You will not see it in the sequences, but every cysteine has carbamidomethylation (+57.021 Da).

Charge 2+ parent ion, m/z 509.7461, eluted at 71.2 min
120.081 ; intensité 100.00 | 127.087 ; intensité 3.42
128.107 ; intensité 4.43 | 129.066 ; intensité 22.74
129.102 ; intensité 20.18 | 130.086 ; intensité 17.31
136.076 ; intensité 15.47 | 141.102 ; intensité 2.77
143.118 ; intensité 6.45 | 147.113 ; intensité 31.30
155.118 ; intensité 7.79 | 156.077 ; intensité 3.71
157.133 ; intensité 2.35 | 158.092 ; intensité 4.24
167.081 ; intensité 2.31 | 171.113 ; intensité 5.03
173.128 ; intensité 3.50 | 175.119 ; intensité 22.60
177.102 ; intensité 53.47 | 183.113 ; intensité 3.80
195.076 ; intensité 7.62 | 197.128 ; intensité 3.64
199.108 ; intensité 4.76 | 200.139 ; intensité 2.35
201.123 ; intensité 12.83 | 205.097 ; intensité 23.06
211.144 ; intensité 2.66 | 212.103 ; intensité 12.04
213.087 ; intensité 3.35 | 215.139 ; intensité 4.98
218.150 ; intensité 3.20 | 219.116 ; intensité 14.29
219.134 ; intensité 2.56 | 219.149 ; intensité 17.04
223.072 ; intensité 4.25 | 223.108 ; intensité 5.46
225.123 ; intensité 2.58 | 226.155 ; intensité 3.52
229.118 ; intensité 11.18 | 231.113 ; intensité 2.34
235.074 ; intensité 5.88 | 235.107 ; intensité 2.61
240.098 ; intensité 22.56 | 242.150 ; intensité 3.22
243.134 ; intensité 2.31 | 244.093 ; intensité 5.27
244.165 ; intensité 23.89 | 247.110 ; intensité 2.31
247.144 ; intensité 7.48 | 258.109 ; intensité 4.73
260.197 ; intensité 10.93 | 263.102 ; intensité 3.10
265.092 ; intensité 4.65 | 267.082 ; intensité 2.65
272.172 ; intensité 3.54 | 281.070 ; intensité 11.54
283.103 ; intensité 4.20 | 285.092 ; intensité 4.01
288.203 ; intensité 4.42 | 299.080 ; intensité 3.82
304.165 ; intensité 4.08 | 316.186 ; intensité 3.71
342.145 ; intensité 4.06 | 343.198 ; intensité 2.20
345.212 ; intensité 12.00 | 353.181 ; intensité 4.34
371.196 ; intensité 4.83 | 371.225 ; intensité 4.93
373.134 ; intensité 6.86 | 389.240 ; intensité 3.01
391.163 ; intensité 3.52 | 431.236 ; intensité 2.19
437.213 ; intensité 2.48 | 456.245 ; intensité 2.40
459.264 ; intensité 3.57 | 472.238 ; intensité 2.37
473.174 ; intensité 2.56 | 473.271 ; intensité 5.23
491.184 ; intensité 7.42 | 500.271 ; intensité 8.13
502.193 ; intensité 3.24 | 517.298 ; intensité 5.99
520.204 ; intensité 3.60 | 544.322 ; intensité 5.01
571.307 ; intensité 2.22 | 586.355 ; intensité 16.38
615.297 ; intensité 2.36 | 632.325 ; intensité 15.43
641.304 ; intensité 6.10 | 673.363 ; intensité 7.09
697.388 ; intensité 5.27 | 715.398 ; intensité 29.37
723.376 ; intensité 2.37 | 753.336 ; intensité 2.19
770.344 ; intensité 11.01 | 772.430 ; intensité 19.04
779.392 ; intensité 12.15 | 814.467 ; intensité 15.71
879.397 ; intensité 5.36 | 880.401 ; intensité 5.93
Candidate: [Gln->pyro-Glu]-QQFDQEIK
Reliability: firm, 99%
Precursor error: +0.9 ppm; Explained intensity: 33%; Backbone bonds with an ion: 6 of 7; Measured neutral mass: 1017.478 Da; Residues whose order the peaks leave open: Q1-Q2
What each peak is:
120.081 immonium F
147.113 y1
240.098 b2
129.102 y1-H2O
130.086 y1-NH3
632.325 y5
779.392 y6
212.103 a2
260.197 y2
500.271 y4-NH3
373.134 internal-DQE
517.298 y4
371.225 y3-H2O
223.072 b2-NH3
520.204 internal-FDQE
391.163 internal-QFD
502.193 b4
389.240 y3
615.297 y5-NH3

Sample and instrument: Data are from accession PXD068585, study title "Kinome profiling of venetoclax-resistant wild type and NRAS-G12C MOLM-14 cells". The sample material stems from Homo sapiens. Cell lysates (1 mg protein) enriched on multiplexed kinase inhibitor beads, eluted, reduced/alkylated, trypsin digested, C18 desalted; 120-min C18 nanoLC gradient, Orbitrap DDA (HCD, 20 dependent scans). Conditions of this sample: strain: MOLM-14; material: cells; genotype: NRAS G12C; extract: multiplexed kinase inhibitor bead enrichment. The protease used was trypsin. For these measurements the instrument was Q Exactive HF and fragmentation was done by HCD.